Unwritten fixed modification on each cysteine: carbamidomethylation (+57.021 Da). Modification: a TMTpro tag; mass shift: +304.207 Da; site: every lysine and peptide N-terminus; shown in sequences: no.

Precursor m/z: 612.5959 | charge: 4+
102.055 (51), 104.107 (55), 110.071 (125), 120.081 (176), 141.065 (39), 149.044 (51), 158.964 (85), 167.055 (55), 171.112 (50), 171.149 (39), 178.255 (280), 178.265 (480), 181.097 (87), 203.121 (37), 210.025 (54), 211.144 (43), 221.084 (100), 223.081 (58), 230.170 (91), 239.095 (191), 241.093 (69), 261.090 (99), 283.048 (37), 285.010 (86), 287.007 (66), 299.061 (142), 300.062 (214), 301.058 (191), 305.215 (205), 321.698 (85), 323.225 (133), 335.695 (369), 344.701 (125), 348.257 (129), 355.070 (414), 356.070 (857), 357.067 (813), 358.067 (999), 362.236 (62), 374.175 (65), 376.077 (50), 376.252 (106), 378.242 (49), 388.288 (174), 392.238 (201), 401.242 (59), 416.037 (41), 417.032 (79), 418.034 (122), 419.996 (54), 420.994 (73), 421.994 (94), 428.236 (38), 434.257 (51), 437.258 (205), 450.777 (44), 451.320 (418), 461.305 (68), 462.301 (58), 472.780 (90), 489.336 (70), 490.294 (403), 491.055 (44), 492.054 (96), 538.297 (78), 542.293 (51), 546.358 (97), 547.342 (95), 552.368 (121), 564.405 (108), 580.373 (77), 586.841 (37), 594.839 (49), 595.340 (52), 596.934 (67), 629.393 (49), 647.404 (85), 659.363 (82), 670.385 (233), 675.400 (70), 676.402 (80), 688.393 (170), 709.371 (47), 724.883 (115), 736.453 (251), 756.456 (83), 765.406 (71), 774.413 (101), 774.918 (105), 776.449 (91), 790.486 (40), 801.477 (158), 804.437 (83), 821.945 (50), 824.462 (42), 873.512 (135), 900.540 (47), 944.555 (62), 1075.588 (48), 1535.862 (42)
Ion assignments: 451.320 = y1 +K, 564.405 = y2 +L, 736.453 = y4 +GD, 873.512 = y5 +H, 437.258 = y5 2+, 944.555 = y6 +A, 472.780 = y6 2+, 1075.588 = y7 +M, 538.297 = y7 2+, 594.839 = y8 2+ +L, 659.363 = y9 2+ +E, 724.883 = y10 2+ +M, 774.413 = y11 2+ +V, 362.236 = b1 +G, 490.294 = b2 +Q, 688.393 = b4 +PT, 801.477 = b5 +L, 900.540 = b6 +V, 765.406 = y11-H2O 2+, 670.385 = b4-H2O, 462.301 = a2, 374.175 = int. MEL, 102.055 = Imm-E, 110.071 = Imm-H, 305.215 = whole tag, 595.340 = y8 2+ isotope, 774.918 = y11 2+ isotope
Suggested sequence: GQPTLVVMELMAHGDLK (secure, 99%)
Mods: only the fixed ones; Chemical formula: C96[13C]14H185N23[15N]4O30S2; Mass error: -1.2 ppm; Backbone bonds with an ion: 14 of 16; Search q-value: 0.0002; From protein: Insulin receptor (Insr, P15208); Species: Mus musculus; Neutral mass: 2446.354 Da; Order taken from the database: P3-T4, G14-D15

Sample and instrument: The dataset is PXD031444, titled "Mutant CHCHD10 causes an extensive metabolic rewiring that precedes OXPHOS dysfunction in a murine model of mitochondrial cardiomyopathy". Sample organism: Mus musculus. Experimental condition: material: heart. The digestion used trypsin. Mass spectrometer: Orbitrap Fusion Lumos. Fragmentation method: HCD.